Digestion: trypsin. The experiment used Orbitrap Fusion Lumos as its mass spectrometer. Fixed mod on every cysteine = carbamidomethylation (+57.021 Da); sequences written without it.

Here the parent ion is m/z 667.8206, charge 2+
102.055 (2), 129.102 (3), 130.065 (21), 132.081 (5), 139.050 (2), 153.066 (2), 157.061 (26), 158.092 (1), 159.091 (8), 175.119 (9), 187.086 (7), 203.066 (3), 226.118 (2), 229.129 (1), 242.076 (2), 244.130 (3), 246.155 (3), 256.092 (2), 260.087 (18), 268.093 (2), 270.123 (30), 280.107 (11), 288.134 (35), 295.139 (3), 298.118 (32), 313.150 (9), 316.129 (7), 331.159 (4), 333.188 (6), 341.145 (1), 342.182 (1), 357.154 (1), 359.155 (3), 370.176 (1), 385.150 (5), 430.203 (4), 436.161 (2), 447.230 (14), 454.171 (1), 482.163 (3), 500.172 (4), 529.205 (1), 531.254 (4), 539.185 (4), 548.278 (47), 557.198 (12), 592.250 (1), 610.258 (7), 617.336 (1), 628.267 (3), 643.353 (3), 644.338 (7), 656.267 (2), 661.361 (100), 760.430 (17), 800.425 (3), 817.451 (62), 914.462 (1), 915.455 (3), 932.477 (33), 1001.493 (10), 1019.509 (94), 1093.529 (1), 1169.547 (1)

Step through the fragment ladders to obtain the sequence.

Charge 2+ and m/z 667.8206 put the neutral mass of the precursor at 1333.627 Da.

Starting from water plus a proton (19.018), the y series reads from the C-terminus:
y1 175.119: +156.101 = R
y2 246.155: +71.036 = A
y3 333.188: +87.033 = S
y4 447.230: +114.042 = N
y5 548.278: +101.048 = T
y6 661.361: +113.083 = L/I
y7 760.430: +99.069 = V
y8 817.451: +57.021 = G
y9 932.477: +115.026 = D
y10 1019.509: +87.032 = S
Difference between MH+ and the last y ion: 315.12 = possibly E + W

These singly charged ions give only part of the sequence: [gap 315.12]SDGVLTNSAR. I and L are not distinguished.

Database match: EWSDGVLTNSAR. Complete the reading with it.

315.12: EW, 315.122 by calculation
Calculated mass 1333.626 Da; observed 1333.627 Da.

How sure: confident
Identified fragments: 102.055 a1, 158.092 y1-NH3, 159.091 immonium W, 175.119 y1, 203.066 internal SD, 229.129 y2-NH3, 242.076 internal SDG-H2O, 246.155 y2, 260.087 internal SDG, 288.134 a2, 298.118 b2-H2O, 316.129 b2, 333.188 y3, 359.155 internal SDGV, 385.150 b3-H2O, 430.203 y4-NH3, 447.230 y4, 500.172 b4-H2O, 531.254 y5-NH3, 548.278 y5, 557.198 b5-H2O, 643.353 y6-H2O, 644.338 y6-NH3, 656.267 b6-H2O, 661.361 y6, 760.430 y7, 800.425 y8-NH3, 817.451 y8, 914.462 y9-H2O, 915.455 y9-NH3, 932.477 y9, 1001.493 y10-H2O, 1019.509 y10